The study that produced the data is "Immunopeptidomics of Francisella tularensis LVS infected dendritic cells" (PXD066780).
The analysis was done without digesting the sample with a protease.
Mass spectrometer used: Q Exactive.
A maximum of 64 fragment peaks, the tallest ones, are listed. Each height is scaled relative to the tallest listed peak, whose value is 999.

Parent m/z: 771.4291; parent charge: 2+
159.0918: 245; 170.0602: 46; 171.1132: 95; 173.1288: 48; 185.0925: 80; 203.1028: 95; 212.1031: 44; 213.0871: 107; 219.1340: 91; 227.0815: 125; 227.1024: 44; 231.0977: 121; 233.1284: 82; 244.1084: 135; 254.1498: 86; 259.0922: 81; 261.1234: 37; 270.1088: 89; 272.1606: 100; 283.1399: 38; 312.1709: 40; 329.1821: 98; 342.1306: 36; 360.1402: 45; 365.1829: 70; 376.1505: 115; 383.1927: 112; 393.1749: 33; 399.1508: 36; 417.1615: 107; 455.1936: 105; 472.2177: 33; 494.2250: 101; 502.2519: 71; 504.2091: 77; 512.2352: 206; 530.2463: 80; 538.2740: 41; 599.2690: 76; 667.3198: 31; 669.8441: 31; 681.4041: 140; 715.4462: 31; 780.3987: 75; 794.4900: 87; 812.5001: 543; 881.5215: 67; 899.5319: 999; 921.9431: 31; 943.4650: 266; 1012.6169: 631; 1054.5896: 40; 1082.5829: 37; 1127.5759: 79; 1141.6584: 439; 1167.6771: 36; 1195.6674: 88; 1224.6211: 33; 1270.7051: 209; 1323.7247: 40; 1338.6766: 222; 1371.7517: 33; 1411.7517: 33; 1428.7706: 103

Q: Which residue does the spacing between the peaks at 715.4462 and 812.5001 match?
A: Observed difference: 97.0539. Matching residue: proline (P). Residue mass: 97.0528.

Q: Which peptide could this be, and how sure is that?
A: LGTEEISPRVLQSL, 99%

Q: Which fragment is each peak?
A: b2 = 171.1132; internal SP = 185.0925; internal TE-CO = 203.1028; internal TE-H2O = 213.0871; y2 = 219.1340; internal TE = 231.0977; b3-H2O = 254.1498; internal EE = 259.0922; b3 = 272.1606; y3-H2O = 329.1821; internal TEE-H2O = 342.1306; internal TEE = 360.1402; b4-H2O = 383.1927; internal GTEE = 417.1615; a5 = 502.2519; b5-H2O = 512.2352; b5 = 530.2463; internal PRVLQS = 681.4041; y6 = 715.4462; y7-H2O = 794.4900; y7 = 812.5001; y8-H2O = 881.5215; y8 = 899.5319; y9 = 1012.6169; a10 = 1054.5896; b10 = 1082.5829; y10 = 1141.6584; a11 = 1167.6771; b11 = 1195.6674; y11 = 1270.7051; b12 = 1323.7247; y12 = 1371.7517; y13-NH3 = 1411.7517; y13 = 1428.7706

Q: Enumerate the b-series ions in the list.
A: b2, b3, b5, b10, b11 and b12.